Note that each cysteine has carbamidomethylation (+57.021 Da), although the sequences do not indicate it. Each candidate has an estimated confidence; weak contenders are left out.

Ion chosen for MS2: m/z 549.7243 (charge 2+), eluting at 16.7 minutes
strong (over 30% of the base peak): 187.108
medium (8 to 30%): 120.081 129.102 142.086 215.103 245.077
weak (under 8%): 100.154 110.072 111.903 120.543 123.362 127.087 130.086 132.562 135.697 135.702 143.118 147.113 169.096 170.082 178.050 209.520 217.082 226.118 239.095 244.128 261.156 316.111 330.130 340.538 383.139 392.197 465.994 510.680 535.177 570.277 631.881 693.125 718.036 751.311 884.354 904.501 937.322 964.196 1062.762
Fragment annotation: [(187.108, "a2"), (129.102, "y1-18"), (120.081, "F immonium"), (215.103, "b2"), (147.113, "y1"), (130.086, "y1-17"), (330.130, "b3"), (884.354, "y7"), (751.311, "y6-18")]
Matches:
1) VDDFDCAEK - high
PTMs: only the fixed ones | Chemical formula: C45H67N11O19S | Theoretical neutral mass: 1097.4335 Da | Intensity explained: 51% | Bond coverage: 3 of 8 | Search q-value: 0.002 | Taxon: Mus musculus

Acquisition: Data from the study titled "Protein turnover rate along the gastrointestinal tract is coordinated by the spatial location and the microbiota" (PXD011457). Taxon: Mus musculus. Sample conditions: fraction: SAX fraction pH 3. Digestion: trypsin. Note that fragmentation was by HCD.